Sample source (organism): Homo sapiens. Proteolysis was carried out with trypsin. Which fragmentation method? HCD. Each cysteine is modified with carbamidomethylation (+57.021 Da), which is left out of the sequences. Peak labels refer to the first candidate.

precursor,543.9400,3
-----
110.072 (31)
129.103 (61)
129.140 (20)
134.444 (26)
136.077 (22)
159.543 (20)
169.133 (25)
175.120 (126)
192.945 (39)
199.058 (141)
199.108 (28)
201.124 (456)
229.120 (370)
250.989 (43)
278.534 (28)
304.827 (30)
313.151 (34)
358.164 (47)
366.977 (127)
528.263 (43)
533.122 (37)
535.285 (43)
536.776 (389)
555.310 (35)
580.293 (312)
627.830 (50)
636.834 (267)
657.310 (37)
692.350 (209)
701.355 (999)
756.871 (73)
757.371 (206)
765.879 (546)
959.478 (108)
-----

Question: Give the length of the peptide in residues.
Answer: The peptide is 13 residues long.

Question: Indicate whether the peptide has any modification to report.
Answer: Yes. The peptide carries the following: deamidation on Q3.

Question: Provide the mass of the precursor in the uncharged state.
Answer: 1628.798 Da, obtained as 3 × (m/z − 1.00728).

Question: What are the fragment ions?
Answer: 175.120 -> y1 +R, 536.776 -> y8^2, 580.293 -> y9^2 +S, 636.834 -> y10^2 +L, 701.355 -> y11^2 +Q[Deamidated], 765.879 -> y12^2 +E, 229.120 -> b2 +VE, 358.164 -> b3 +Q[Deamidated], 528.263 -> y8-17^2, 627.830 -> y10-18^2, 692.350 -> y11-18^2, 756.871 -> y12-18^2, 757.371 -> y12-17^2, 201.124 -> a2

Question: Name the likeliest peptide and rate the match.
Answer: VEQ[Deamidated]LSPEEEEKRR
Probability correct: 90%

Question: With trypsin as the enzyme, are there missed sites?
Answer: Missed after K11 and R12; count 2.

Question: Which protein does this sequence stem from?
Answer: Protein c-Fos (FOS, P01100), residues 129 to 141.